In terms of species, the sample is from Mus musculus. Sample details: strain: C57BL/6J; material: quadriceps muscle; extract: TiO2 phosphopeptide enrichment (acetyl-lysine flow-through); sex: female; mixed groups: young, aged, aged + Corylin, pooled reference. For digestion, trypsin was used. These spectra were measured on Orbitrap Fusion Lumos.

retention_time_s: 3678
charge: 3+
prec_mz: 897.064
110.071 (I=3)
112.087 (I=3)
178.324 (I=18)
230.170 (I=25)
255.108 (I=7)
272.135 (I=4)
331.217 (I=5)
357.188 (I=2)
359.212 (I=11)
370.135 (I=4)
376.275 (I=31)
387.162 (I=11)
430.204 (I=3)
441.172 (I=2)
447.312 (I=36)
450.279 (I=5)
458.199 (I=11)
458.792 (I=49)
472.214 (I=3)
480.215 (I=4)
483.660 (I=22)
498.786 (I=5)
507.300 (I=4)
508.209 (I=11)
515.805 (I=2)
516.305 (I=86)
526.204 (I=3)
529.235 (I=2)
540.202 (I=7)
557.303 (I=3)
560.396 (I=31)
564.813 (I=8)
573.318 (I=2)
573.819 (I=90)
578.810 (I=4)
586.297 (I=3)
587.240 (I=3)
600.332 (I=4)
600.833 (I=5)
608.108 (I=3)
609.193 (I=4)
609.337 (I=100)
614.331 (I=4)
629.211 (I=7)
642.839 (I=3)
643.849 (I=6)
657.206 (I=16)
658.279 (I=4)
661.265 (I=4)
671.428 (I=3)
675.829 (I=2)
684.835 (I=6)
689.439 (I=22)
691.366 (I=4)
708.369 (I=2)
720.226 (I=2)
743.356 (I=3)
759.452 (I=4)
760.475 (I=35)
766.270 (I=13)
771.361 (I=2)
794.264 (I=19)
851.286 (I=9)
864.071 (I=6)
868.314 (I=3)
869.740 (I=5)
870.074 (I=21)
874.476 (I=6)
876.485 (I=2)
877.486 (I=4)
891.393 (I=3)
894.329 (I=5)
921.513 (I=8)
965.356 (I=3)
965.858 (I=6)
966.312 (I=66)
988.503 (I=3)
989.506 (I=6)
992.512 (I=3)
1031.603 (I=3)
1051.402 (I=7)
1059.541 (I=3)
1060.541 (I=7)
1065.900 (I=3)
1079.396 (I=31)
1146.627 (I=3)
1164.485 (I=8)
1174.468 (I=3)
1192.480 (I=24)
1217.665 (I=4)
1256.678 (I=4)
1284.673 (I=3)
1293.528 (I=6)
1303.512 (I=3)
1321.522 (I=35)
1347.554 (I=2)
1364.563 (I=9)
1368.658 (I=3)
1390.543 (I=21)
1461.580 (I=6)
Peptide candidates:
  [+229.1629]-EC[+45.9877]C[+45.9877]HGDLLEC[+47.9847]ADDRAELAK[+229.1629] - 90%
Molecular formula: C101[13C]8H179N27[15N]2O39S5
Backbone bonds with an ion: 18 of 18
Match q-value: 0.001
Source protein: Albumin (Alb, P07724)
Protein positions: 268-286
Protein's organism: Mus musculus
Order taken from the database: none
Matched peaks:
* 110.071 = imm H
* 112.087 = imm R-NH3
* 230.170 = intact tag
* 272.135 = DR internal
* 331.217 = a1
* 357.188 = RAE internal
* 359.212 = b1
* 376.275 = y1
* 387.162 = DDR internal
* 447.312 = y2
* 450.279 = y6-NH3 2+
* 458.199 = ADDR internal
* 458.792 = y6 2+
* 472.214 = DRAE internal
* 480.215 = a2
* 483.660 = b6 2+
* 507.300 = y7-H2O 2+
* 508.209 = b2
* 516.305 = y7 2+
* 540.202 = b7 2+
* 560.396 = y3
* 564.813 = y8-H2O 2+
* 573.819 = y8 2+
* 600.332 = y9-H2O 2+
* 600.833 = y9-H2O 2+ 13C
* 609.337 = y9 2+
* 629.211 = a3
* 657.206 = b3
* 661.265 = b9 2+
* 671.428 = y4-H2O
* 675.829 = y10-H2O 2+
* 684.835 = y10 2+
* 689.439 = y4
* 760.475 = y5
* 766.270 = a4
* 794.264 = b4
* 851.286 = b5
* 891.393 = precursor-NH3 3+
* 965.356 = b14 2+
* 966.312 = b6
* 1031.603 = y7
* 1051.402 = a7
* 1079.396 = b7
* 1146.627 = y8
* 1164.485 = a8
* 1174.468 = b8-H2O
* 1192.480 = b8
* 1217.665 = y9
* 1293.528 = a9
* 1303.512 = b9-H2O
* 1321.522 = b9
* 1368.658 = y10